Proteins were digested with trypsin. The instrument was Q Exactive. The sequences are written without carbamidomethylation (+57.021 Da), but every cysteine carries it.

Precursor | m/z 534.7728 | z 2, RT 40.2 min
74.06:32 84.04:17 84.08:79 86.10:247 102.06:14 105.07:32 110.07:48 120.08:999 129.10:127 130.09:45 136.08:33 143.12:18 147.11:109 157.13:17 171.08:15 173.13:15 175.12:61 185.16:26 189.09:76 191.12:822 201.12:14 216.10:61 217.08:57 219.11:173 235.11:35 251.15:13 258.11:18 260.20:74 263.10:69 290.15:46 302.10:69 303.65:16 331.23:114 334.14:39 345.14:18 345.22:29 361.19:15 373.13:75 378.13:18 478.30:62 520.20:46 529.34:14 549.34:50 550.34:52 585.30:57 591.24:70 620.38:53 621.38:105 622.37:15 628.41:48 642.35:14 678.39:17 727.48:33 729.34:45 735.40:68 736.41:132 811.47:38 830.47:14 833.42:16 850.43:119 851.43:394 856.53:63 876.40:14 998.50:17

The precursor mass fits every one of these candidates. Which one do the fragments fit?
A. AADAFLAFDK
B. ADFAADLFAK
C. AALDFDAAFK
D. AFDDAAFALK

Answer: D
Matched b and y ions by option: 2 for A, 5 for B, 1 for C and 12 for D.

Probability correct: 0.99
Annotated peaks: 120.08: immonium F; 191.12: a2; 86.10: immonium L/I; 219.11: b2; 129.10: y1-H2O; 850.43: y8; 331.23: y3; 147.11: y1; 84.08: immonium K-NH3; 373.13: internal DDAA; 260.20: y2; 591.24: b6; 302.10: internal DDA; 263.10: internal FD; 735.40: y7; 478.30: y4; 620.38: y6; 549.34: y5; 520.20: b5; 290.15: internal AAF; 130.09: y1-NH3; 334.14: b3; 235.11: internal FD-CO; 378.13: internal FDD; 258.11: internal DAA; 361.19: internal AAFA